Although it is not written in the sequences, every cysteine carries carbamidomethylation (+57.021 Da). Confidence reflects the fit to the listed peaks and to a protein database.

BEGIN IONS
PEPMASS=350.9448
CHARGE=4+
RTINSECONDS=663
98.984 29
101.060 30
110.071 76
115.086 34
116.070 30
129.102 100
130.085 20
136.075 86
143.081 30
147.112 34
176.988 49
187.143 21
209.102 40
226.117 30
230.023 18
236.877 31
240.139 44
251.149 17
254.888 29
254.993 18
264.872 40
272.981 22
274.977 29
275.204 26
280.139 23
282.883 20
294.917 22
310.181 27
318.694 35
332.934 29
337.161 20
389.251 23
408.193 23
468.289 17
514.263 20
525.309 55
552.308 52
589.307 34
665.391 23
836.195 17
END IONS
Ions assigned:
110.07 Imm-H
115.09 a2
129.10 y1-H2O
130.09 y1-NH3
136.08 Imm-Y
143.08 b2
147.11 y1
275.20 y2
280.14 b3
337.16 internal-AHQ
389.25 y3
408.19 b4
552.31 y4
665.39 y5
Possible identities:
- AAHQVAGTLYNKK	almost certain
Chemical formula: C62H101N19O18; Error: -5.1 ppm; Share of listed intensity explained: 43%; Protein: D-3-phosphoglycerate dehydrogenase (serA, A0A0K2GHQ9); Position in protein: 426-438; Species: Nitrospira moscoviensis; Neutral mass: 1399.750 Da

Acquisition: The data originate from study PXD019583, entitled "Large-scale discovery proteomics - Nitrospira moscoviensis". Taxon: Nitrospira moscoviensis. Recorded for this sample: run type: fraction series; strain: M-1; genome: NZ_CP011801.1; material: cells; medium: NOB mineral salts medium with nitrite; setting: membrane bioreactor, steady state; extract: soluble protein fraction, high pH reversed-phase fractionated; fraction: high pH fraction 5. The sample was digested using trypsin. Acquisition instrument: Q Exactive.